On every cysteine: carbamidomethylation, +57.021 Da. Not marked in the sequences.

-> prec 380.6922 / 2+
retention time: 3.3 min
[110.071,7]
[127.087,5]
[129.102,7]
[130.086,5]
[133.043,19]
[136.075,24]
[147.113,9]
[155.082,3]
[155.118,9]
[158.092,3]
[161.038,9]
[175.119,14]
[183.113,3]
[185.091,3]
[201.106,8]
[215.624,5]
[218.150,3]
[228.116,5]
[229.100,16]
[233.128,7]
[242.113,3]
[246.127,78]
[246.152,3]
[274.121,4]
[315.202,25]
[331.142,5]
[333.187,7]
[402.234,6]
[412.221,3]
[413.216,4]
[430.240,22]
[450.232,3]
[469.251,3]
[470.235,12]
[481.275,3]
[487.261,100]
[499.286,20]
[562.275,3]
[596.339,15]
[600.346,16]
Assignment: CLGPSAR [99%]
PTMs: only the fixed ones
Mass error: +0.1 ppm
Intensity explained: 61%
Measured neutral mass: 759.370 Da
Order not fixed by the main ion series: S5-A6
Fragment matches: [(487.261, "y5"), (246.127, "a2"), (430.240, "y4"), (133.043, "a1"), (600.346, "y6"), (175.119, "y1"), (470.235, "y5-17"), (333.187, "y3"), (127.087, "int(GP-28)"), (215.624, "y4(2+)"), (331.142, "b3"), (274.121, "b2"), (413.216, "y4-17"), (469.251, "y5-18"), (242.113, "int(GPS)"), (158.092, "y1-17"), (185.091, "int(PS)"), (155.082, "int(GP)")]

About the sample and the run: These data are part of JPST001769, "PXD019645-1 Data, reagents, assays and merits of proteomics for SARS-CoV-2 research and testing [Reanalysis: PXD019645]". Digestion enzyme: trypsin. The experiment used Orbitrap Fusion Lumos as its mass spectrometer.